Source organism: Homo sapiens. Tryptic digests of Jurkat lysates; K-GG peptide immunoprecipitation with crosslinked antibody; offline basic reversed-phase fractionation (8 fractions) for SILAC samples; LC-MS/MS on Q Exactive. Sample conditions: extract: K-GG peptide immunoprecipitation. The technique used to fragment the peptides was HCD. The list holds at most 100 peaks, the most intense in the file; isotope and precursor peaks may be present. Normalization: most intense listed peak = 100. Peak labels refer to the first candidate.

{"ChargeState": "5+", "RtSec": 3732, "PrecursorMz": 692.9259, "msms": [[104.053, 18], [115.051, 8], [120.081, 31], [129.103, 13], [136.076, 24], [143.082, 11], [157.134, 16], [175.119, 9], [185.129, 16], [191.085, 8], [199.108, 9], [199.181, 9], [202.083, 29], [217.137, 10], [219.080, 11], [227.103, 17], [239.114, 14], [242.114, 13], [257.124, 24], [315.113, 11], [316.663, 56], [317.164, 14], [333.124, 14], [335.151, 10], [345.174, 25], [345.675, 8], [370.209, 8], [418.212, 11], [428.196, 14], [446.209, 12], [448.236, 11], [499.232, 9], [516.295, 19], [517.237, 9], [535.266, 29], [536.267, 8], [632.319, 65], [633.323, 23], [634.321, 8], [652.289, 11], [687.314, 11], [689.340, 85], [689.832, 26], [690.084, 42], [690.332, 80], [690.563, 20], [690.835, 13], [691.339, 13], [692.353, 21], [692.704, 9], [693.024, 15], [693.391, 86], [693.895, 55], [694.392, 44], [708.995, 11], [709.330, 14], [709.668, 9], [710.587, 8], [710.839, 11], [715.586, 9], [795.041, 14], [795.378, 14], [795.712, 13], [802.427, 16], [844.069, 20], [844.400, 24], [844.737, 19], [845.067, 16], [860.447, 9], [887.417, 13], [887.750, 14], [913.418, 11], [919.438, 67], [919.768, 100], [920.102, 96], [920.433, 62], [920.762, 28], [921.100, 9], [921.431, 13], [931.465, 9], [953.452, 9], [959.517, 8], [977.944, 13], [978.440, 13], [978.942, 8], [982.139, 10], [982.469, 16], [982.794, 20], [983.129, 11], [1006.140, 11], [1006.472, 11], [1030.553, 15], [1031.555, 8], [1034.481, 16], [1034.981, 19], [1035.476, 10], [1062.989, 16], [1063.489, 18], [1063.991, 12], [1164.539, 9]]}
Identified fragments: 919.768 y(22)(3+) isotope, 920.102 y(22)(3+) 2nd isotope, 689.340 y(6), 919.438 y(22)(3+), 632.319 y(5), 920.433 y(22)(3+) 3rd isotope, 316.663 y(5)(2+), 120.081 immonium F, 202.083 b(3), 535.266 y(4), 345.174 y(6)(2+), 844.400 y(20)(3+) isotope, 136.076 immonium Y, 633.323 y(5) isotope, 844.069 y(20)(3+), 844.737 y(20)(3+) 2nd isotope, 104.053 immonium M, 227.103 int(PE), 185.129 int(LA), 845.067 y(20)(3+) 3rd isotope, 802.427 y(7), 157.134 int(LA-28), 795.041 y(19)(3+), 317.164 y(5)(2+) isotope, 333.124 b(4), 239.114 int(HT), 795.378 y(19)(3+) isotope, 428.196 b(5)-18, 242.114 int(GPS), 795.712 y(19)(3+) 2nd isotope, 446.209 b(5), 315.113 b(4)-18, 418.212 a(5), 913.418 b(10)-18, 687.314 b(8)-18, 219.080 int(SM), 448.236 y(3), 335.151 y(2), 499.232 b(6)-18, 931.465 y(8), 199.108 int(TP), 175.119 y(1), 115.051 b(2), 536.267 y(4) isotope, 345.675 y(6)(2+) isotope, 191.085 int(SM-28), 634.321 y(5) 2nd isotope
First choice: GGSMLASTPEFYQVC(cam)HTKKDYEEIGPSIC(cam)R
Match confidence: very high, 99%
Alternatives: none found
Modified residues: carbamidomethylation on C15 and carbamidomethylation on C29
Molecular formula: C149H230N40O49S3
Backbone bonds with an ion: 15 of 29
Source protein: Actin-related protein 3 (ACTR3, P61158)
Protein's organism: Homo sapiens